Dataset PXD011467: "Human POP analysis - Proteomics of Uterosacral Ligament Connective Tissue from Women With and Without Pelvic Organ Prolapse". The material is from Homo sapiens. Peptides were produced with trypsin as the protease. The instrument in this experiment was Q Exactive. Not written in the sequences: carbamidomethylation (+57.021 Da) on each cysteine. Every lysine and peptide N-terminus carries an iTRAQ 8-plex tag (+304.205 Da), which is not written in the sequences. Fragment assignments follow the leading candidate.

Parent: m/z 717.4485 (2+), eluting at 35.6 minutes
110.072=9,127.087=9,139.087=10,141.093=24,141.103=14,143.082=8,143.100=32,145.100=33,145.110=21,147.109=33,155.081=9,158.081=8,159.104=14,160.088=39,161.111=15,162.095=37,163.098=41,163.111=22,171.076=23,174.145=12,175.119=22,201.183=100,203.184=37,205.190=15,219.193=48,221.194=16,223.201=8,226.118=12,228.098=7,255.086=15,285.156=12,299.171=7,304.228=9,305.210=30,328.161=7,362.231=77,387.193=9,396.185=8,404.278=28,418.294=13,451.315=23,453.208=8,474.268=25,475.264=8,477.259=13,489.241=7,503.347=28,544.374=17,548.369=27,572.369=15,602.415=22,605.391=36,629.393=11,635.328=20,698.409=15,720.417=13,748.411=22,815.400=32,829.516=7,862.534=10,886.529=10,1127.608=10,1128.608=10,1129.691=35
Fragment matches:
305.210 tag ion
362.231 b1
451.315 y1
544.374 a3
548.369 y2
572.369 b3
605.391 y3
629.393 b4
698.409 b5-H2O
829.516 b6
862.534 y6
886.529 b7
Best candidate: GPIGSIGPK (prob. 99%)
Modified residues: only the fixed ones; Formula: C51[13C]14H112N16[15N]2O17; Calculated mass: 1432.8863 Da; Mass error: -2.7 ppm; Matched intensity: 21%; Bond coverage: 6 of 8; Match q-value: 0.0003; From protein: Collagen alpha-3(VI) chain (COL6A3, P12111); Residues: 2044-2052; Taxon: Homo sapiens; Order taken from the database: P2-I3, S5-I6